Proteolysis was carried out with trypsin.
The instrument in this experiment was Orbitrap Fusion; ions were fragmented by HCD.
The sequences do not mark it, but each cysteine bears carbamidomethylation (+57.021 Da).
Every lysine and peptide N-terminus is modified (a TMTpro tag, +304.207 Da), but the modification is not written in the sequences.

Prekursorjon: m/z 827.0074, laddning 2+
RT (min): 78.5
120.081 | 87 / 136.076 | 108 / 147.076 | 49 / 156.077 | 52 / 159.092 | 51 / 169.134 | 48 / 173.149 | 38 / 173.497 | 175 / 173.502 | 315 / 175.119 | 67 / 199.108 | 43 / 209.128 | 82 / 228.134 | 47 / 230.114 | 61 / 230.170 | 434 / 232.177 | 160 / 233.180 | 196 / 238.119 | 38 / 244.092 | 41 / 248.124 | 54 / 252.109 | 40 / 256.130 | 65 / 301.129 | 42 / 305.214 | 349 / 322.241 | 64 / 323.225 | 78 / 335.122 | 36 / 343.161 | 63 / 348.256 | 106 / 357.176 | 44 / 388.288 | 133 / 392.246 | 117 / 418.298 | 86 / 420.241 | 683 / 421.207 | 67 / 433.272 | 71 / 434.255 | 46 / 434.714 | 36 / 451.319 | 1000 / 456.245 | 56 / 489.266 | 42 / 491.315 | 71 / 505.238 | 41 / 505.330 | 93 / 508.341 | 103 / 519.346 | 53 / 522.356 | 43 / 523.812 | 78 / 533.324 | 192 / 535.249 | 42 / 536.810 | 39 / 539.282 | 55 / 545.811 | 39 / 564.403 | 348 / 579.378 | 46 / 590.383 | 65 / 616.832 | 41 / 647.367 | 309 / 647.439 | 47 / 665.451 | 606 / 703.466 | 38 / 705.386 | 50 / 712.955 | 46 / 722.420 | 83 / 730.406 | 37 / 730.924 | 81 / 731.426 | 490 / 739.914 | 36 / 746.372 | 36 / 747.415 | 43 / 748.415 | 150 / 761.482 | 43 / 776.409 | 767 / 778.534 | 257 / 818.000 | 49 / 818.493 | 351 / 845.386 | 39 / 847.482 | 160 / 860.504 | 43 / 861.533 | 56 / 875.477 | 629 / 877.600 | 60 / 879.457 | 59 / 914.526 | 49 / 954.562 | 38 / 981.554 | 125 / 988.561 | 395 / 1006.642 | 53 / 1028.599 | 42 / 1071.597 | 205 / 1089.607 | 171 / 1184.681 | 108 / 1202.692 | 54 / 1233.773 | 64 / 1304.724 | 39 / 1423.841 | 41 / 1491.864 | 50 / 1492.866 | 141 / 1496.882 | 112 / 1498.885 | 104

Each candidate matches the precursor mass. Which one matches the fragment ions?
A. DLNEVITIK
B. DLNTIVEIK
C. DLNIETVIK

Answer A: DLNEVITIK. b and y ions matched: 15 for A, 10 for B and 9 for C.

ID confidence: secure
Fragment assignments: int. LN at 228.134, int. NE at 244.092, cleaved tag at 305.214, int. NEV at 343.161, int. LNE at 357.176, a1 at 392.246, b1 at 420.241, y1 at 451.319, int. LNEV at 456.245, a2 at 505.330, b2 at 533.324, y2 at 564.403, b3 at 647.367, y3-H2O at 647.439, y3 at 665.451, a4 at 748.415, b4 at 776.409, y4 at 778.534, p-H2O^2+ at 818.000, p-NH3^2+ at 818.493, a5 at 847.482, b5 at 875.477, y5 at 877.600, b6 at 988.561, y6 at 1006.642, b7-H2O at 1071.597, b7 at 1089.607, b8-H2O at 1184.681, b8 at 1202.692, y8 at 1233.773